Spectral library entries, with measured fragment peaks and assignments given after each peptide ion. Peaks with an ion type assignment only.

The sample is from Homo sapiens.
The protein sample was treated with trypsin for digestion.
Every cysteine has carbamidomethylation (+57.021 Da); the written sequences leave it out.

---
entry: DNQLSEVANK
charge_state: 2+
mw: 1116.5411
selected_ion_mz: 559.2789
mass_to_charge: [243.107, 261.156, 330.138, 332.196, 340.119, 341.111, 358.134, 431.266, 435.737, 436.240, 444.740, 471.219, 493.254, 501.762, 550.280, 629.327, 647.334, 760.419, 769.326, 871.456, 888.481]
I: [0.052, 0.085, 0.076, 0.052, 0.063, 0.107, 0.179, 0.060, 0.091, 0.093, 0.072, 0.214, 0.074, 0.072, 0.070, 0.084, 1.000, 0.915, 0.058, 0.070, 0.249]
ion: ["internal NQ", "y2+", "a3+", "y3+", "b3-H2O+", "b3-NH3+", "b3+", "y4+", "y8-H2O++", "y8-H2O++ M+1", "y8++", "b4+", "y9-NH3++", "y9++", "precursor-H2O++", "y6-H2O+", "y6+", "y7+", "b7-NH3+", "y8-NH3+", "y8+"]
Confidence: 0.99

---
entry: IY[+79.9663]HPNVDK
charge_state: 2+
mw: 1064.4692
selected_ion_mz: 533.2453
mass_to_charge: [216.041, 262.135, 329.123, 353.142, 357.120, 361.205, 381.095, 426.197, 460.190, 475.250, 476.170, 476.695, 494.181, 524.233, 572.305, 691.355, 692.344, 705.277, 709.363, 776.346, 804.344, 919.370, 952.392]
I: [0.034, 0.034, 0.099, 0.038, 0.189, 0.054, 0.151, 0.184, 0.057, 0.139, 0.054, 0.186, 0.463, 0.091, 1.000, 0.386, 0.035, 0.273, 0.438, 0.097, 0.155, 0.383, 0.323]
ion: ["Imm-Y(ph)", "y2+", "a2+", "b5++", "b2+", "y3+", "internal Y[+79.9663]H", "internal PNVD", "b7++", "y4+", "b3-H2O+", "y7++", "b3+", "precursor-H2O++", "y5+", "y6-H2O+", "y6-NH3+", "b5+", "y6+", "a6+", "b6+", "b7+", "y7+"]
Confidence: 0.99

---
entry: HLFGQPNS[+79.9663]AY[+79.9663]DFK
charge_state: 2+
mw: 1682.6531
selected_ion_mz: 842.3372
mass_to_charge: [380.206, 455.238, 555.306, 565.292, 583.298, 687.227, 723.279, 792.288, 793.336, 794.390, 1003.394, 1101.363, 1286.432, 1292.508, 1390.491, 1433.525, 1434.531, 1537.559]
I: [0.119, 0.402, 0.099, 0.218, 1.000, 0.136, 0.138, 0.149, 0.139, 0.115, 0.104, 0.153, 0.144, 0.141, 0.117, 0.094, 0.125, 0.050]
ion: ["b3-H2O+", "b4+", "a5+", "b5-H2O+", "b5+", "b11-NH3++", "y5+", "y6-H3PO4+", "precursor-H3PO4++", "b7+", "y8-H3PO4+", "y8+", "y10+", "b11-H3PO4+", "b11+", "y11+", "y11+ M+1", "b12+"]
Confidence: 0.99

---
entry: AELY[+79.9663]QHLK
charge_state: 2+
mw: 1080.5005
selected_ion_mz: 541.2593
mass_to_charge: [260.195, 372.095, 397.250, 441.217, 485.176, 496.734, 505.736, 508.289, 525.312, 557.202, 622.240, 768.344, 794.321, 822.328, 864.401, 881.431, 992.455, 1010.472]
I: [0.068, 0.046, 0.038, 0.419, 0.125, 0.648, 0.113, 0.061, 0.260, 0.105, 0.248, 0.945, 0.039, 0.062, 0.061, 1.000, 0.043, 0.104]
ion: ["y2+", "internal Y[+79.9663]Q", "y3+", "y6++", "internal LY[+79.9663]Q", "y7-H2O++", "y7++", "y4-NH3+", "y4+", "b4+", "internal LY[+79.9663]QH", "y5+", "a6+", "b6+", "y6-NH3+", "y6+", "y7-H2O+", "y7+"]
Confidence: 0.99

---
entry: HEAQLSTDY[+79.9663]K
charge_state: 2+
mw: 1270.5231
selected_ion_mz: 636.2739
mass_to_charge: [267.107, 320.135, 390.140, 466.200, 579.281, 588.211, 627.265, 648.295, 649.301, 666.324, 693.251, 806.328, 864.373, 882.389, 916.387, 917.367, 934.398, 1005.423, 1116.447, 1134.476]
I: [0.697, 0.161, 0.556, 0.075, 0.372, 0.087, 0.369, 0.067, 0.082, 0.206, 0.348, 0.102, 0.067, 0.355, 0.062, 0.112, 0.134, 1.000, 0.062, 0.226]
ion: ["b2+", "b3-H2O+", "y2+", "b4+", "b5+", "y4-H2O+", "precursor-H2O++", "b6-H2O+", "b6-NH3+", "b6+", "y5+", "y6+", "b8-H2O+", "b8+", "y7-H2O+", "y7-NH3+", "y7+", "y8+", "y9-H2O+", "y9+"]
Confidence: 0.99